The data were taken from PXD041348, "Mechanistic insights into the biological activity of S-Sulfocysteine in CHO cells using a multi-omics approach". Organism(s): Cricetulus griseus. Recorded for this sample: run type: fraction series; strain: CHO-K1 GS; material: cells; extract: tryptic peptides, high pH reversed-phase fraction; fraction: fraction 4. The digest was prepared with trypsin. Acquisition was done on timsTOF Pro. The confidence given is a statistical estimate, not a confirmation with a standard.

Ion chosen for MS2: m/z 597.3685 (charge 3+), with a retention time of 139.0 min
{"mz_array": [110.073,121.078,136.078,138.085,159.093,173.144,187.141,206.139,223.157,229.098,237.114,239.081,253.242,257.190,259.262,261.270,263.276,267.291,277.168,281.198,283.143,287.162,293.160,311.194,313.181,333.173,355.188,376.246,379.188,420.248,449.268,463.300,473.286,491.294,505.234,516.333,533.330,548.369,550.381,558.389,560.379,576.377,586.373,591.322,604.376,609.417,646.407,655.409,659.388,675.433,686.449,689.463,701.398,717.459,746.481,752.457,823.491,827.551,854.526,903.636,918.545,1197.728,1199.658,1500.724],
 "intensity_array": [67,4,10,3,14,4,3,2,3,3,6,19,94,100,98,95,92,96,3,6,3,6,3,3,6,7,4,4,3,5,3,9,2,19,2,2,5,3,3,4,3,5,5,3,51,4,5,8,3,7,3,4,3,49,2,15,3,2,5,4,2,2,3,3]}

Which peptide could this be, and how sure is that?
(+304.21)-WLIHLAPGFK(+304.21) (prob. 0.99)

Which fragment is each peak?
110.073,immonium H
604.376,b2
717.459,b3
491.294,b1
752.457,y4
159.093,immonium W
463.300,a1
655.409,y3
854.526,b4
586.373,b2-H2O
576.377,a2
689.463,a3
823.491,y5

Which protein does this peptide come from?
UPF0696 protein C11orf68 homolog (CUNH11orf68, A0A3L7HYL3), residues 170 to 179; the same sequence is also encoded elsewhere (other genes: 1).

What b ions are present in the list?
b1, b2, b3 and b4.

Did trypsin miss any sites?
Missed sites: 0.